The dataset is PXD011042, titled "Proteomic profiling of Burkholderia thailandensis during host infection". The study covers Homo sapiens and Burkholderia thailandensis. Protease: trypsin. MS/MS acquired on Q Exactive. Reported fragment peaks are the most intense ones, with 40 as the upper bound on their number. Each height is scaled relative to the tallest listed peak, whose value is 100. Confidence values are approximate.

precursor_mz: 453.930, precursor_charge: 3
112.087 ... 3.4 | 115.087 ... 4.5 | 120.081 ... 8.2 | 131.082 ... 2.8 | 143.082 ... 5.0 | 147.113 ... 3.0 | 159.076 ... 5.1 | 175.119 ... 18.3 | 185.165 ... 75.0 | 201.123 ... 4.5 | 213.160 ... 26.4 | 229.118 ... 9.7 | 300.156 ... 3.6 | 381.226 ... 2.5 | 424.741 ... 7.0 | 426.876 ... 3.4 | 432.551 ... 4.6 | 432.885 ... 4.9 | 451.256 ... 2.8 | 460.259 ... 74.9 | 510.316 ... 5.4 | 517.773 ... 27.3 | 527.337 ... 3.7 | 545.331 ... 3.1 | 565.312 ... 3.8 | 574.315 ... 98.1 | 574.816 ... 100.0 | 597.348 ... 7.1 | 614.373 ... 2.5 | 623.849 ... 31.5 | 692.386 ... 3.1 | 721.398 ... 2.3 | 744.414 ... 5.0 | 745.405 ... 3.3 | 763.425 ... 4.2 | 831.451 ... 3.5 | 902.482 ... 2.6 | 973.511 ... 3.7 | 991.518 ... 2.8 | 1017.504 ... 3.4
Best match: IVLDASFSPVRR
Certainty: 99%
Mods: none | Molecular formula: C61H102N18O17 | Theoretical neutral mass: 1358.7670 Da | Explained intensity: 92% | Bonds covered: 9 of 11 | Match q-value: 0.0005 | Protein match: DNA-directed RNA polymerase subunit alpha (rpoA, Q2SU53) | Protein positions: 167-178 | Neutral mass: 1358.768 Da
Peak assignments:
m/z 112.087: immonium R-NH3
m/z 120.081: immonium F
m/z 131.082: int AS-CO
m/z 159.076: int AS
m/z 175.119: y1
m/z 185.165: a2
m/z 201.123: int LD-CO
m/z 213.160: b2
m/z 229.118: int LD
m/z 300.156: int LDA
m/z 381.226: y6++
m/z 424.741: y7++
m/z 451.256: y8-H2O++
m/z 460.259: y8++
m/z 510.316: y4-NH3
m/z 517.773: y9++
m/z 527.337: y4
m/z 565.312: y10-H2O++
m/z 574.315: y10++
m/z 574.816: y10++ isotope
m/z 597.348: y5-NH3
m/z 614.373: y5
m/z 623.849: y11++
m/z 744.414: y6-NH3
m/z 831.451: y7-NH3
m/z 902.482: y8-NH3
m/z 1017.504: y9-NH3